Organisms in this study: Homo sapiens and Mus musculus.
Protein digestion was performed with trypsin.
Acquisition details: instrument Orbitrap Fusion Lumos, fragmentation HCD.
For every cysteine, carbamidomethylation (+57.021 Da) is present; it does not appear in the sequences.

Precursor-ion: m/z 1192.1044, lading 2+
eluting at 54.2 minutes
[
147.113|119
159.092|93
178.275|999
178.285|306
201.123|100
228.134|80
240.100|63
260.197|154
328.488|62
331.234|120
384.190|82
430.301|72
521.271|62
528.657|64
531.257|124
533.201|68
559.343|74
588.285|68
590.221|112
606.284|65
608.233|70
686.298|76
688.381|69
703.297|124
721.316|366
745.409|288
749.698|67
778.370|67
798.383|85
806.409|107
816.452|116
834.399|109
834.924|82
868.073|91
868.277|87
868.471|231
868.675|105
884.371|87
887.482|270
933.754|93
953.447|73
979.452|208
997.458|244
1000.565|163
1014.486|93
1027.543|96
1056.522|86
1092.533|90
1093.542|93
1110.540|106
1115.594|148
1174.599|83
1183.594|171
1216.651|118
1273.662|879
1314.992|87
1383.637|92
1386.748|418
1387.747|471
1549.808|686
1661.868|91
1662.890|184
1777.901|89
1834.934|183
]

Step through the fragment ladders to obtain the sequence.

The precursor ion at m/z 1192.1044 carries charge 2+, so its neutral mass is 2382.194 Da.

y series read C-terminus first; origin at water plus a proton (19.018):
y1 147.113: +128.095 = K
y2 260.197: +113.084 = L/I
y3 331.234: +71.037 = A
y4 430.301: +99.067 = V
y5 559.343: +129.042 = E
y6 688.381: +129.038 = E
y7 745.409: +57.028 = G
y8 816.452: +71.043 = A
y9 887.482: +71.030 = A
y10 1000.565: +113.083 = L/I
y11 1115.594: +115.029 = D
y12 1216.651: +101.057 = T
y13 1273.662: +57.011 = G
y14 1386.748: +113.086 = L/I
y15 1549.808: +163.060 = Y
y16 1662.890: +113.082 = L/I
y17 1777.901: +115.011 = D
y18 1834.934: +57.033 = G
Step from the last y ion to MH+: 548.27 = an unassigned stretch

From the N-terminus, the b series, with one proton (1.007) as its origin:
b? 606.284: +605.277 = an unassigned stretch
b? 721.316: +115.032 = D
b? 834.399: +113.083 = L/I
b? 997.458: +163.059 = Y
b? 1110.540: +113.082 = L/I
b? 1383.637: +273.097 = a gap (could be C(+57.02) + L/I, or S + W, in either order)

What the steps support is <548.27>GDLYLGTDLAAGEEVALK; they leave the rest open. L = Leu or Ile.

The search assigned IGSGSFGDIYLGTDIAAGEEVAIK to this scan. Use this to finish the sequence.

IGSGSF weighs 548.259, for the gap of 548.27.
Total: 2382.195 Da calculated, 2382.194 Da from the precursor.

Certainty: 0.99
Explained peaks: y1 147.113, y2 260.197, y3 331.234, b5-H2O 384.190, y4 430.301, b6-H2O 531.257, y5 559.343, b7-H2O 588.285, b7 606.284, y6 688.381, b8-H2O 703.297, b8 721.316, y7 745.409, y8 816.452, b9 834.399, y9 887.482, b10-H2O 979.452, b10 997.458, y10 1000.565, b11-H2O 1092.533, b11-H2O isotope 1093.542, b11 1110.540, y11 1115.594, precursor-NH3 2+ 1183.594, y12 1216.651, y13 1273.662, b14 1383.637, y14 1386.748, y14 isotope 1387.747, y15 1549.808, y16 1662.890, y17 1777.901, y18 1834.934